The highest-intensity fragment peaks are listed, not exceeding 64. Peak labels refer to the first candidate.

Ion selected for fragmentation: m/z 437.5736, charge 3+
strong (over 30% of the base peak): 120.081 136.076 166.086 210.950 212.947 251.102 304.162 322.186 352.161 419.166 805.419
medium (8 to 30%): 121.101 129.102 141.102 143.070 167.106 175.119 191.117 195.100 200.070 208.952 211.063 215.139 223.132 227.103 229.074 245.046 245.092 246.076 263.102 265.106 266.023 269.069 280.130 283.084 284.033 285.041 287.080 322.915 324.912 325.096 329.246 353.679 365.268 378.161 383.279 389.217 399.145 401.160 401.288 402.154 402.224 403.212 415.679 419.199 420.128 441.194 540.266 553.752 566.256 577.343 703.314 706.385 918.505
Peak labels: 166.086 y1 | 280.130 y2 | 353.679 b6++ | 805.419 b7 | 403.212 b7++ | 918.505 b8 | 263.102 y2-NH3 | 120.081 immonium F
Possible sequences:
- KHPEVDVLINF | moderate, 80%
Observed mass: 1309.699 Da

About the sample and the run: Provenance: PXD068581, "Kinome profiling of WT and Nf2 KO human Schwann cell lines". Species of origin: Homo sapiens. The sample: strain: hTERT ipn02.3 2lambda Schwann cell line; material: cultured Schwann cells; genotype: NF2 knockout; clone: NF2 knockout clone 3; medium: DMEM with 10% fetal bovine serum; extract: multiplexed kinase inhibitor bead (MIB) enrichment. Proteins were digested with trypsin. MS instrument: Q Exactive HF | fragmentation: HCD.